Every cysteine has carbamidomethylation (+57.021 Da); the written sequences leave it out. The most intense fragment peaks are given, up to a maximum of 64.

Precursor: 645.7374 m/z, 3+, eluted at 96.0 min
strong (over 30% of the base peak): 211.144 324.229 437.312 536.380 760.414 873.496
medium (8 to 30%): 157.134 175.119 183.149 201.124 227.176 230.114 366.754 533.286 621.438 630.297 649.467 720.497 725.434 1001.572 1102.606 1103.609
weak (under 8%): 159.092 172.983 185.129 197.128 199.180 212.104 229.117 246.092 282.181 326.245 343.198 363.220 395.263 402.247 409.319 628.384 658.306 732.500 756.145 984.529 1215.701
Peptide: LAPLLLVLTQLINMNLR [0.99]
Molecular formula: C89H159N23O22S
Precursor mass error: +7.9 ppm
Intensity explained: 82%
From protein: UDP-glucose:glycoprotein glucosyltransferase 1 (Uggt1, Q6P5E4)
Protein's organism: Mus musculus
Residues whose order the peaks leave open: L1-A2, I12-N13, N15-L16
Explained peaks: 157.13 is a2, 175.12 is y1, 183.15 is PL-CO internal, 185.13 is b2, 199.18 is LL-CO internal, 211.14 is PL internal, 212.10 is TQ-H2O internal, 227.18 is LL internal, 230.11 is TQ internal, 246.09 is NM internal, 282.18 is b3, 324.23 is PLL internal, 326.25 is LLV internal, 343.20 is LTQ internal, 395.26 is b4, 402.25 is y3, 437.31 is PLLL internal, 533.29 is y4, 536.38 is PLLLV internal, 621.44 is b6, 630.30 is y5-NH3, 649.47 is PLLLVL internal, 720.50 is b7, 760.41 is y6, 873.50 is y7, 984.53 is y8-NH3, 1001.57 is y8, 1102.61 is y9, 1215.70 is y10

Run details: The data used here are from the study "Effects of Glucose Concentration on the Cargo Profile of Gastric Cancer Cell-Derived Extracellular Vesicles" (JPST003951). Organism of origin: Mus musculus. The study asks how glucose availability shapes the cargo of extracellular vesicles released by gastric cancer cells. GAN-KP mouse gastric cancer cells were cultured in normal glucose, high glucose or long-term high glucose (a model of chronic diabetes), and EVs from the conditioned media were profiled by proteomics and transcriptomics. Conditions of this sample: strain: GAN-KP gastric cancer cells; material: extracellular vesicles from conditioned medium. Proteins were subjected to digestion with trypsin. The instrument used was Q Exactive.